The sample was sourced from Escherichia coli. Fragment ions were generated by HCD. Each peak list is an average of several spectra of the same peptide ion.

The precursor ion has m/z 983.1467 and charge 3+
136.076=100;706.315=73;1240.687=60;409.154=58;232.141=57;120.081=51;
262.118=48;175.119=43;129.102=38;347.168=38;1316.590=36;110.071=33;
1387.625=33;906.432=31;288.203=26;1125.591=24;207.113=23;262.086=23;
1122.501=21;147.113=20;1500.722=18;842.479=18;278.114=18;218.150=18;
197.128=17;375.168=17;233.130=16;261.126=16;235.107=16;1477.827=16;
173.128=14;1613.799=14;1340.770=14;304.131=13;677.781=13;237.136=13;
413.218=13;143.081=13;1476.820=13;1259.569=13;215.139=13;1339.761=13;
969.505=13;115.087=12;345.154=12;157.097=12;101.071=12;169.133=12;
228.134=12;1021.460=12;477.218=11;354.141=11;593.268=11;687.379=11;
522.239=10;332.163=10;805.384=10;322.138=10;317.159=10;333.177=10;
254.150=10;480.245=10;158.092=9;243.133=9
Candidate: FNM(+15.99)LASIGQ(+0.98)GAGGLLLAGHTDTVPFDDGR
Reliability: 0.98
Modified residues: oxidation on M3 and deamidation on Q9
Theoretical neutral mass: 2946.4182 Da
Intensity explained: 54%
From protein: Acetylornithine deacetylase (argE, P23908)
Protein positions: 62-90
Organism: Escherichia coli
Order not fixed by the main ion series: F1-N2, A5-L14, P24-D26
Annotated peaks: 110.071 immonium H, 120.081 immonium F, 158.092 y1-NH3, 169.133 internal VP-CO, 175.119 y1, 197.128 internal VP, 228.134 internal GGL, 232.141 y2, 233.130 internal M(+15.99)L-CO, 261.126 internal M(+15.99)L, 262.086 internal NM(+15.99), 262.118 b2, 332.163 internal M(+15.99)LA, 345.154 b3-CH4SO, 347.168 y3, 354.141 internal HTD, 375.168 internal NM(+15.99)L, 409.154 b3, 522.239 b4, 706.315 y6, 805.384 y7, 906.432 y8, 1021.460 y9, 1122.501 y10, 1259.569 y11, 1316.590 y12, 1387.625 y13, 1500.722 y14, 1613.799 y15